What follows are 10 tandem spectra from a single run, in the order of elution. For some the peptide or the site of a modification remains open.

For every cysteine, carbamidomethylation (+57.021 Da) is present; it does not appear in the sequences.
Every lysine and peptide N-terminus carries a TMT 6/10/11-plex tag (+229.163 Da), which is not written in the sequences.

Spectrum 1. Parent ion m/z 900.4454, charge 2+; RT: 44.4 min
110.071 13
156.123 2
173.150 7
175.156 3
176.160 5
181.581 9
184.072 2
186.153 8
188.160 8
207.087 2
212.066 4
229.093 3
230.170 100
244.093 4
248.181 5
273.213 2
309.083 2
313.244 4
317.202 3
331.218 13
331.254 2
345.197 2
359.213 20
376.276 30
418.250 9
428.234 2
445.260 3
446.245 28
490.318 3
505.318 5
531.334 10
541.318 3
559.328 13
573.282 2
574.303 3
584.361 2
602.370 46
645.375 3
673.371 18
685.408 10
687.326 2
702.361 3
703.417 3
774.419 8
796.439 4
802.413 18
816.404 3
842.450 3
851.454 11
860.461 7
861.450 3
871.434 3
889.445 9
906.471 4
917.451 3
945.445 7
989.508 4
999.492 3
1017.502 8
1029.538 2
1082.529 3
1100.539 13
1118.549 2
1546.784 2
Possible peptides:
1. ESINESQT(+79.97)PEK | secure, 99%
Backbone bonds with an ion: 10 of 10
Fragment assignments:
- 230.170: tag ion
- 244.093: internal NE
- 331.218: a_1
- 359.213: b_1
- 376.276: y_1
- 418.250: a_2
- 428.234: b_2-H2O
- 446.245: b_2
- 505.318: y_2
- 531.334: a_3
- 541.318: b_3-H2O
- 559.328: b_3
- 584.361: y_3-H2O
- 602.370: y_3
- 645.375: a_4
- 673.371: b_4
- 685.408: y_4-H3PO4
- 774.419: a_5
- 802.413: b_5
- 851.454: p-H3PO4^2
- 861.450: a_6
- 871.434: b_6-H2O
- 889.445: b_6
- 989.508: a_7
- 999.492: b_7-H2O
- 1017.502: b_7
- 1029.538: y_7-H3PO4
- 1100.539: b_8-H3PO4

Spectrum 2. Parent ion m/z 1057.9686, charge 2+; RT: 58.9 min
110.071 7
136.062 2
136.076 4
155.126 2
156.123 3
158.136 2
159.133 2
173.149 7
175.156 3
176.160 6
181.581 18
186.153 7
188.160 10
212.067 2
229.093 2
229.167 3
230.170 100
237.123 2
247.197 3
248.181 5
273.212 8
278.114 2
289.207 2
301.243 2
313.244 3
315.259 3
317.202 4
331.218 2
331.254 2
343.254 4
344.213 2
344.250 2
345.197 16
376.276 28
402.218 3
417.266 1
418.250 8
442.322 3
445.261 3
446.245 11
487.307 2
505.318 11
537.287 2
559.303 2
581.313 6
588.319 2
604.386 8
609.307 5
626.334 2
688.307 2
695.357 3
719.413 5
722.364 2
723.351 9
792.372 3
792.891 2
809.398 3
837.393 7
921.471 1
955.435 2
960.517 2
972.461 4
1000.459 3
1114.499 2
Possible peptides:
1. DTYNNYNS(+79.97)DDVEK | probable, 90%
2. DTYNNY(+79.97)NSDDVEK | outside chance, 5%
Backbone bonds with an ion: 11 of 12
Fragment assignments (best match):
- 136.076: immonium Y
- 230.170: tag ion
- 317.202: a_1
- 345.197: b_1
- 376.276: y_1
- 418.250: a_2
- 446.245: b_2
- 487.307: y_2-H2O
- 505.318: y_2
- 581.313: a_3
- 604.386: y_3
- 609.307: b_3
- 695.357: a_4
- 719.413: y_4
- 723.351: b_4
- 809.398: a_5
- 837.393: b_5
- 972.461: a_6
- 1000.459: b_6
- 1114.499: b_7

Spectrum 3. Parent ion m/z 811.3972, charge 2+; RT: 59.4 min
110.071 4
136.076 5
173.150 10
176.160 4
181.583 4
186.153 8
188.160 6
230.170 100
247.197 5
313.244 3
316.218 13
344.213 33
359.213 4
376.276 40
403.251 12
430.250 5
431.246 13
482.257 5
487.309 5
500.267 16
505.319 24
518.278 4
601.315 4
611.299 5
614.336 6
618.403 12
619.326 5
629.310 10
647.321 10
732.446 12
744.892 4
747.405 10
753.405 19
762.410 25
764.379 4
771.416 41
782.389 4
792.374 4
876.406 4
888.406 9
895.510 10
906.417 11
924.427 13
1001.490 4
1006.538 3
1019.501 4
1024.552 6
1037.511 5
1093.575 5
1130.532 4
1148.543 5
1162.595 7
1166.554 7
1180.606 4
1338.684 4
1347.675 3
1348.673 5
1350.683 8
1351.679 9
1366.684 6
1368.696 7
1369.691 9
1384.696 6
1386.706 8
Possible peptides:
1. NSS(+79.97)EYNIEK | secure, 99%
Backbone bonds with an ion: 8 of 8
Fragment assignments:
- 136.076: immonium Y
- 230.170: tag ion
- 316.218: a_1
- 344.213: b_1
- 376.276: y_1
- 403.251: a_2
- 431.246: b_2
- 487.309: y_2-H2O
- 500.267: b_3-H3PO4
- 505.319: y_2
- 618.403: y_3
- 629.310: b_4-H3PO4
- 732.446: y_4
- 762.410: p-H3PO4^2
- 792.374: b_5-H3PO4
- 895.510: y_5
- 906.417: b_6-H3PO4
- 1006.538: y_6-H2O
- 1019.501: b_7-H3PO4
- 1024.552: y_6
- 1093.575: y_7-H3PO4
- 1148.543: b_8-H3PO4
- 1180.606: y_8-H3PO4

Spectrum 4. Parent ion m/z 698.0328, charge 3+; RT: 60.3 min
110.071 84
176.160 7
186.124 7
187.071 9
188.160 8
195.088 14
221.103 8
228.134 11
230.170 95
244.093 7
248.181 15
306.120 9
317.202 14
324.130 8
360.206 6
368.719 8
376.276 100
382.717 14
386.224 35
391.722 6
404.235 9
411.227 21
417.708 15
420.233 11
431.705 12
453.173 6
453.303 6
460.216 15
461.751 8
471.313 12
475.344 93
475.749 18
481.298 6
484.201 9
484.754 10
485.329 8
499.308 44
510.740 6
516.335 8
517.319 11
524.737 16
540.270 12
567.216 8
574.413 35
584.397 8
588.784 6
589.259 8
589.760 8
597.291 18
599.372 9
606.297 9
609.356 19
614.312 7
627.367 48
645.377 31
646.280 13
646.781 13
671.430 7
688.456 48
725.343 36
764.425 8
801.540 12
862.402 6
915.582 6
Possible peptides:
1. SS(+79.97)IQHGEENLNVVK | probable, 95%
Backbone bonds with an ion: 13 of 13
Fragment assignments:
- 110.071: immonium H
- 187.071: internal GE
- 195.088: internal HG
- 228.134: internal NL
- 230.170: tag ion
- 244.093: internal EN
- 306.120: internal HGE-H2O
- 317.202: b_1
- 324.130: internal HGE
- 376.276: y_1
- 382.717: b_5-H3PO4^2
- 386.224: b_2-H3PO4
- 411.227: b_6-H3PO4^2
- 431.705: b_5^2
- 453.173: internal HGEE
- 460.216: b_6^2
- 475.344: y_2
- 475.749: b_7-H3PO4^2
- 484.201: b_2
- 499.308: b_3-H3PO4
- 524.737: b_7^2
- 540.270: b_8-H3PO4^2
- 574.413: y_3
- 589.259: b_8^2
- 589.760: b_8^2+i
- 597.291: b_3
- 627.367: b_4-H3PO4
- 646.280: b_9^2
- 646.781: b_9^2+i
- 671.430: y_4-NH3
- 688.456: y_4
- 725.343: b_4
- 764.425: b_5-H3PO4
- 801.540: y_5
- 862.402: b_5
- 915.582: y_6

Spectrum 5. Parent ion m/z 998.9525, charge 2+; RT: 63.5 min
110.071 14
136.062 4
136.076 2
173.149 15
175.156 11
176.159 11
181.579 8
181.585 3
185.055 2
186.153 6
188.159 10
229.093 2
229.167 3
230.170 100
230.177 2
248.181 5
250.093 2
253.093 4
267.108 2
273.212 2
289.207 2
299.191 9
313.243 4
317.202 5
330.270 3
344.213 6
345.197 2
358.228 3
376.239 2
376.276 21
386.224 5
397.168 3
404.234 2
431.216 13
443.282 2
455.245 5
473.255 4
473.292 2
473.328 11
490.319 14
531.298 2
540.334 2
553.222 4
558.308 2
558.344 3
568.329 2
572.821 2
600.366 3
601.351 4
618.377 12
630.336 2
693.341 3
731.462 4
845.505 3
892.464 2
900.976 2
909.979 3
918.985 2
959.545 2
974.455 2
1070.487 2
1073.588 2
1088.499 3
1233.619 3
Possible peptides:
1. SS(+79.97)S(+79.97)LCNNNIQNK | uncertain, 50%
2. S(+79.97)SS(+79.97)LCNNNIQNK | uncertain, 50%
Fragment assignments (best match):
- 230.170: tag ion
- 289.207: a_1
- 317.202: b_1
- 376.276: y_1
- 386.224: b_2-H3PO4
- 473.292: y_2-NH3
- 490.319: y_2
- 553.222: b_3-H3PO4
- 600.366: y_3-H2O
- 601.351: y_3-NH3
- 618.377: y_3
- 731.462: y_4
- 845.505: y_5
- 959.545: y_6
- 1073.588: y_7
- 1233.619: y_8

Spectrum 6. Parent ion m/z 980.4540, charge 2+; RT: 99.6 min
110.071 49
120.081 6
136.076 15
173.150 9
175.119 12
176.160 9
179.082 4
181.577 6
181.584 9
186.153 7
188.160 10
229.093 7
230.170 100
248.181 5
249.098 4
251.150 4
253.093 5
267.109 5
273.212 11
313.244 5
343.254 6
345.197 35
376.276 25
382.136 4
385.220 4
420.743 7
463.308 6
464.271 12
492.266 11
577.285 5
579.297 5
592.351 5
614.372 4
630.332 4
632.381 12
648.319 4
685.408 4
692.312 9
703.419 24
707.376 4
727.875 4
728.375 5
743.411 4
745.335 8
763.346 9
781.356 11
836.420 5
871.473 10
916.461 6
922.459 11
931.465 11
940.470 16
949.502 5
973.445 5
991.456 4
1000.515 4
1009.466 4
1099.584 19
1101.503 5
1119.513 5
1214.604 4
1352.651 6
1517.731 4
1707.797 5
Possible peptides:
1. DFSS(+79.97)DVEQINNNIR | secure, 98%
Backbone bonds with an ion: 10 of 13
Fragment assignments:
- 120.081: immonium F
- 175.119: y_1
- 230.170: tag ion
- 345.197: b_1
- 385.220: y_3-NH3
- 464.271: a_2
- 492.266: b_2
- 579.297: b_3
- 630.332: y_5
- 648.319: b_4-H3PO4
- 743.411: y_6
- 763.346: b_5-H3PO4
- 871.473: y_7
- 931.465: p-H3PO4^2
- 991.456: b_7-H3PO4
- 1000.515: y_8
- 1099.584: y_9
- 1119.513: b_8-H3PO4
- 1214.604: y_10
- 1517.731: y_13-H3PO4

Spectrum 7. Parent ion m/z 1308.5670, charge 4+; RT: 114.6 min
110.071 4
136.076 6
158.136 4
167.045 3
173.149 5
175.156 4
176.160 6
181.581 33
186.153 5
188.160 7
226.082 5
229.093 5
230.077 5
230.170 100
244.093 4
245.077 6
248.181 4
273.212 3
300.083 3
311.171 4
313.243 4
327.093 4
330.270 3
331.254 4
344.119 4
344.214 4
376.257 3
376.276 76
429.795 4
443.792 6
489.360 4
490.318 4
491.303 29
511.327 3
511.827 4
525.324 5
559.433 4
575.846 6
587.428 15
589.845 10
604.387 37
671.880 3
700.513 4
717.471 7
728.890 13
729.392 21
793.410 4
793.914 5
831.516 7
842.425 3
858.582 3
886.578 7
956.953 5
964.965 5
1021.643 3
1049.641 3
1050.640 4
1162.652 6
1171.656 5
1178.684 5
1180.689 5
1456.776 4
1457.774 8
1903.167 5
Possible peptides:
1. KIGEYEYDENNDENDNTNNDENNNDNSIS(+79.97)DDEENIIDK | uncertain, 40%
2. KIGEYEYDENNDENDNTNNDENNNDNS(+79.97)ISDDEENIIDK | outside chance, 30%
3. KIGEYEYDENNDENDNT(+79.97)NNDENNNDNSISDDEENIIDK | outside chance, 15%
Fragment assignments (best match):
- 136.076: immonium Y
- 226.082: internal EN-H2O
- 229.093: internal NN
- 230.077: internal ND
- 230.170: tag ion
- 244.093: internal EN
- 245.077: internal DE
- 344.119: internal NND
- 376.276: y_1
- 443.792: b_4^2
- 491.303: y_2
- 525.324: b_5^2
- 559.433: a_1
- 587.428: b_1
- 589.845: b_6^2
- 604.387: y_3
- 700.513: b_2
- 717.471: y_4
- 728.890: b_8^2
- 729.392: b_8^2+i
- 793.410: b_9^2
- 793.914: b_9^2+i
- 831.516: y_5
- 858.582: a_4
- 886.578: b_4
- 964.965: b_12^2
- 1021.643: a_5
- 1049.641: b_5
- 1178.684: b_6
- 1456.776: b_8

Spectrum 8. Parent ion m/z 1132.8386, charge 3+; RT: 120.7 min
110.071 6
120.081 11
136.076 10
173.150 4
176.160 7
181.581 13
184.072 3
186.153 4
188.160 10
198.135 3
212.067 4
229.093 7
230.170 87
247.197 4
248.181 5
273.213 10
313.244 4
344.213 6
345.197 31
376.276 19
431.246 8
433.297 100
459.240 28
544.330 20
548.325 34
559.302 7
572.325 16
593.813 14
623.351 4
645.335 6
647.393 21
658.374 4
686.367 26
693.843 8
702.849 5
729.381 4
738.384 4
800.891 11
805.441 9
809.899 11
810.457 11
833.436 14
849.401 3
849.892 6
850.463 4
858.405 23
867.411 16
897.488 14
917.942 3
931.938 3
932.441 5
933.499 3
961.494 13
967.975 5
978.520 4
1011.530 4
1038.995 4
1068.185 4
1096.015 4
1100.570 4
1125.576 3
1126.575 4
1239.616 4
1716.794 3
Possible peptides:
1. DNINFQRS(+79.97)MS(+79.97)VDDFVNNNSYVDGK | probable, 90%
2. DNINFQRS(+79.97)MSVDDFVNNNS(+79.97)YVDGK | outside chance, 10%
Backbone bonds with an ion: 18 of 23
Fragment assignments (best match):
- 120.081: immonium F
- 136.076: immonium Y
- 229.093: internal NN
- 230.170: tag ion
- 345.197: b_1
- 376.276: y_1
- 431.246: a_2
- 433.297: y_2
- 459.240: b_2
- 544.330: a_3
- 548.325: y_3
- 559.302: b_7^2
- 572.325: b_3
- 593.813: b_8-H3PO4^2
- 647.393: y_4
- 658.374: a_4
- 686.367: b_4
- 800.891: y_12^2
- 805.441: a_5
- 810.457: y_5
- 833.436: b_5
- 849.401: y_13-H2O^2
- 858.405: y_13^2
- 897.488: y_6
- 933.499: a_6
- 961.494: b_6
- 1011.530: y_7
- 1100.570: b_7-NH3
- 1125.576: y_8
- 1126.575: y_8+i
- 1239.616: y_9

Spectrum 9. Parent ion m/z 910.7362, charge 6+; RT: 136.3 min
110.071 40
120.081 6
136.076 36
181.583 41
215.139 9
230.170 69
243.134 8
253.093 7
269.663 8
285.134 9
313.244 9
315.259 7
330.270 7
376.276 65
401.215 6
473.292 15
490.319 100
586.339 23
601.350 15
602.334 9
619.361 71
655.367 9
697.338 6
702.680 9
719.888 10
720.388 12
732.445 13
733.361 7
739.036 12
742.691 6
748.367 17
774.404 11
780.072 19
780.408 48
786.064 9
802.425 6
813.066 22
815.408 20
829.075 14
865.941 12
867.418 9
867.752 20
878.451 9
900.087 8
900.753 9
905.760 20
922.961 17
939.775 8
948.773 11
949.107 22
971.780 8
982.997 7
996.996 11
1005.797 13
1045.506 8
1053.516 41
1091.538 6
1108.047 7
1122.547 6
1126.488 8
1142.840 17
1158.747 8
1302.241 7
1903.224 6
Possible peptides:
1. LQDNDKHEYENFNHLEDDESTYDDLSYDHFT(+79.97)DDELENK | outside chance, 20%
2. LQDNDKHEYENFNHLEDDES(+79.97)TYDDLSYDHFTDDELENK | outside chance, 20%
3. LQDNDKHEYENFNHLEDDESTYDDLS(+79.97)YDHFTDDELENK | outside chance, 15%
4. LQDNDKHEYENFNHLEDDESTY(+79.97)DDLSYDHFTDDELENK | outside chance, 15%
5. something else | outside chance, 30%
Fragment assignments (best match):
- 110.071: immonium H
- 120.081: immonium F
- 136.076: immonium Y
- 215.139: internal LE-CO
- 230.170: tag ion
- 243.134: internal LE
- 253.093: internal DH
- 285.134: internal HF
- 315.259: a_1
- 376.276: y_1
- 473.292: y_2-NH3
- 490.319: y_2
- 586.339: b_3
- 601.350: y_3-H2O
- 602.334: y_3-NH3
- 619.361: y_3
- 655.367: b_7^2
- 702.680: b_13^3
- 719.888: b_8^2
- 720.388: b_8^2+i
- 732.445: y_4
- 748.367: b_14^3
- 786.064: b_15^3
- 815.408: b_5
- 829.075: b_16^3
- 865.941: b_10^2
- 867.418: b_17^3
- 867.752: b_17^3+i
- 905.760: b_18^3
- 922.961: b_11^2
- 948.773: b_19^3
- 949.107: b_19^3+i
- 1053.516: b_13^2
- 1091.538: y_7

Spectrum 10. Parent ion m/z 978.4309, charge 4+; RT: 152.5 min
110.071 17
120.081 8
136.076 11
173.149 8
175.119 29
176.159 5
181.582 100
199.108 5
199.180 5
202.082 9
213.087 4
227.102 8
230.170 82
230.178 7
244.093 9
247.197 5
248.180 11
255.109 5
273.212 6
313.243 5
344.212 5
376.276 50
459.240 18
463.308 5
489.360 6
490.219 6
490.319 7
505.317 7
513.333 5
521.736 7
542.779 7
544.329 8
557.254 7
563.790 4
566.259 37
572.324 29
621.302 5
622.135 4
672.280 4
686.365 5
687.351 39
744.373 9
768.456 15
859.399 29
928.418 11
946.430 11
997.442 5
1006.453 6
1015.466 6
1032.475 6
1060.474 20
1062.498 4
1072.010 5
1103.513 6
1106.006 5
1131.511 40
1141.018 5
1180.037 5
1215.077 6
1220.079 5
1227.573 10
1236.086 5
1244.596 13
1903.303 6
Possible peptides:
1. DNLDGDSNAIIESINEVMNAEDAS(+79.97)SVS(+79.97)ERRDR | outside chance, 20%
2. DNLDGDSNAIIESINEVMNAEDASS(+79.97)VS(+79.97)ERRDR | outside chance, 20%
3. DNLDGDSNAIIESINEVMNAEDAS(+79.97)S(+79.97)VSERRDR | outside chance, 15%
4. DNLDGDSNAIIES(+79.97)INEVMNAEDAS(+79.97)SVSERRDR | outside chance, 10%
5. something else | outside chance, 35%
Fragment assignments (best match):
- 175.119: y_1
- 230.170: tag ion
- 459.240: b_2
- 544.329: a_3
- 572.324: b_3
- 687.351: b_4
- 744.373: b_5
- 859.399: b_6
- 928.418: b_7-H2O
- 946.430: b_7
- 1032.475: a_8
- 1060.474: b_8
- 1103.513: a_9
- 1131.511: b_9
- 1227.573: b_10-NH3
- 1244.596: b_10

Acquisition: The analysed material came from Plasmodium falciparum 3D7. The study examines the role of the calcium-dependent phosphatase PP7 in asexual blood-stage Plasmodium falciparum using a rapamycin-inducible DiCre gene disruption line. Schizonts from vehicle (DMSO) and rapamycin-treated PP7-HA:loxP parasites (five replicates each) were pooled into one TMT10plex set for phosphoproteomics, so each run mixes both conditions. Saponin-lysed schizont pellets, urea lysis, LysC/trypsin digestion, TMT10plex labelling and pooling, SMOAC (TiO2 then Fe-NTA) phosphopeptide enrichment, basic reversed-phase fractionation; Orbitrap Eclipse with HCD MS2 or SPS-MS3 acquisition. Conditions of this sample: strain: 3D7 DiCre PP7-HA:loxP; material: schizonts (saponin-lysed parasite pellet); medium: RPMI 1640 with Albumax II in human erythrocytes; extract: SMOAC phosphopeptide enrichment, basic reversed-phase fractionation; tmt channels: vehicle (DMSO) vs rapamycin-induced PP7 disruption, 5 each; fraction: fraction 4. Protease: trypsin. Acquisition: HCD on Orbitrap Eclipse.